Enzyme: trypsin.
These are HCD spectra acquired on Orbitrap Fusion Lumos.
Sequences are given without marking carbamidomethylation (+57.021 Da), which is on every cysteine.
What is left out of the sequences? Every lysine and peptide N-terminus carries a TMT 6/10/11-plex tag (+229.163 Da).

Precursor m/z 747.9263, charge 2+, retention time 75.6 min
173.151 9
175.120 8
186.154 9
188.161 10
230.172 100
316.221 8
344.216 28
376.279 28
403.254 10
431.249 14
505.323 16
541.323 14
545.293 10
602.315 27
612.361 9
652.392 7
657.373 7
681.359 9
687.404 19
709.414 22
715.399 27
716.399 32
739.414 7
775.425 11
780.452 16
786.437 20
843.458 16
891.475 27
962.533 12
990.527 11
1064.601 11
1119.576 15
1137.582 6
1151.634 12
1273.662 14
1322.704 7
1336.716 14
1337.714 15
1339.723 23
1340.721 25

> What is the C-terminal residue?
Lysine [K].

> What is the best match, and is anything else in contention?
NSGGGLAGFEK [high]

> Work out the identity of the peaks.
intact tag = 230.17 | a_1 = 316.22 | b_1 = 344.22 | y_1 = 376.28 | a_2 = 403.25 | b_2 = 431.25 | y_2 = 505.32 | b_4 = 545.29 | b_5 = 602.32 | y_3 = 652.39 | a_6 = 687.40 | y_4 = 709.41 | b_6 = 715.40 | p-NH3^2+ = 739.41 | y_5 = 780.45 | b_7 = 786.44 | b_8 = 843.46 | a_9 = 962.53 | b_9 = 990.53 | y_9 = 1064.60 | b_10 = 1119.58 | y_10 = 1151.63

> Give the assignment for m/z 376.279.
At m/z 376.279 the ion is y_1, which denotes the last residue (K), charge 1+.

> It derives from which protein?
L-lactate permease (Dhaf_3390, B8G2Q8), residues 426 to 436.